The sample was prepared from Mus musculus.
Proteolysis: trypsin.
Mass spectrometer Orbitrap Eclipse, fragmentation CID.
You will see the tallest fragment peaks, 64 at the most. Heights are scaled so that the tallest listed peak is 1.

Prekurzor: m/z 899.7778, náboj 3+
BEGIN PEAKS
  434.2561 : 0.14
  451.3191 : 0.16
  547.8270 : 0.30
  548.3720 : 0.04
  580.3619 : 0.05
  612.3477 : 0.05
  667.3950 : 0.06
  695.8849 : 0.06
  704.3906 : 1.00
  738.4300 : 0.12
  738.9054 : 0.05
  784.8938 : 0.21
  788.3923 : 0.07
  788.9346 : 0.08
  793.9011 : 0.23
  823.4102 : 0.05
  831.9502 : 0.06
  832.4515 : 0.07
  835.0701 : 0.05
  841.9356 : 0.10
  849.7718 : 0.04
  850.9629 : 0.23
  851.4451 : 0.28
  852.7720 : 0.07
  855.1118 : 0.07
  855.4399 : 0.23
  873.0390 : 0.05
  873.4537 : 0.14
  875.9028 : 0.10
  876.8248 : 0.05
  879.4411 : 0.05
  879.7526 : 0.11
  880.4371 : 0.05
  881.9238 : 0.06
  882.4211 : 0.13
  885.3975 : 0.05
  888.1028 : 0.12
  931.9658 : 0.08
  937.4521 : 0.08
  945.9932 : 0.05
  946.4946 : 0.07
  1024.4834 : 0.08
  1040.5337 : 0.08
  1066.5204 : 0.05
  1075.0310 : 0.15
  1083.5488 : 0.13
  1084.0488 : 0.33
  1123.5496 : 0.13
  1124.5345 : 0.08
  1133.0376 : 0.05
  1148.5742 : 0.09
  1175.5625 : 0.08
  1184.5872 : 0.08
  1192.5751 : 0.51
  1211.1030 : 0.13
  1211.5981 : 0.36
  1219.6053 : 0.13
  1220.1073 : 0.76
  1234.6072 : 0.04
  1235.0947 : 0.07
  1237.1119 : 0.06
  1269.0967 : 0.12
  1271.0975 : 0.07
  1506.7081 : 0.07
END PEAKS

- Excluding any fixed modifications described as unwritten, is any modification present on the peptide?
  Yes: a TMTpro tag on the N-terminus, phosphorylation on S9 and a TMTpro tag on K19.

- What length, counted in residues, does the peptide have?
  Length: 19 residues.

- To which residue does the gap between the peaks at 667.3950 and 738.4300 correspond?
  Difference 71.0350, in line with alanine (A) (residue mass 71.0371).

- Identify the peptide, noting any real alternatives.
  - [TMTpro]-ESSTNNSVS[Phospho]PSESLRASEK[TMTpro]	98%

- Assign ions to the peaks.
  434.26 (b(1)) | 451.32 (y(1)) | 547.83 (y(7)^2) | 580.36 (y(2)) | 612.35 (y(8)^2) | 667.40 (y(3)) | 704.39 (y(10)^2) | 738.43 (y(4)) | 738.91 (y(11)-H3PO4^2) | 823.41 (b(5)) | 831.95 (y(13)-H3PO4^2) | 832.45 (y(13)-H3PO4^2 13C) | 937.45 (b(6)) | 945.99 (y(15)-H3PO4^2) | 946.49 (y(15)-H3PO4^2 13C) | 1024.48 (b(7)) | 1083.55 (y(18)-H3PO4^2) | 1084.05 (y(18)-H3PO4^2 13C) | 1123.55 (b(8)) | 1192.58 (b(9)-H3PO4)